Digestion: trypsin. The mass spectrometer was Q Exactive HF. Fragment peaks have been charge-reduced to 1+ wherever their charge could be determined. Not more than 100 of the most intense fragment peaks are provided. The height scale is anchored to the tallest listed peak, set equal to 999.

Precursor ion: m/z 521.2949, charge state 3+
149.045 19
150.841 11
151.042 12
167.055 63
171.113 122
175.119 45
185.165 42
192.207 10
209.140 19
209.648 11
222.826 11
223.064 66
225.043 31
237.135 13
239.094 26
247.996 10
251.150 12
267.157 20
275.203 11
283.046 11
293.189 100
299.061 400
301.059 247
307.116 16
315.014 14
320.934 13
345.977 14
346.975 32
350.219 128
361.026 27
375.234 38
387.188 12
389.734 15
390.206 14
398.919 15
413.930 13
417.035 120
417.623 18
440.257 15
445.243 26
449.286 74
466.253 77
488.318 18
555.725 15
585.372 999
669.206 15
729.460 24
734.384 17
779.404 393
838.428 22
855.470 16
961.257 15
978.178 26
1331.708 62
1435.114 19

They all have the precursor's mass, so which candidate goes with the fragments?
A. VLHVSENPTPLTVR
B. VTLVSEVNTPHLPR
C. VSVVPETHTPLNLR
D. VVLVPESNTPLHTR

It is A, VLHVSENPTPLTVR.

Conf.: 99%
Identified fragments:
175.119 y1
185.165 a2
209.140 internal HV-CO
237.135 internal HV
251.150 internal LH
293.189 y5^2+
350.219 b3
375.234 y3
390.206 b7^2+
440.257 y8-H2O^2+
449.286 b4
488.318 y4
585.372 y5
779.404 b7
1331.708 y12-H2O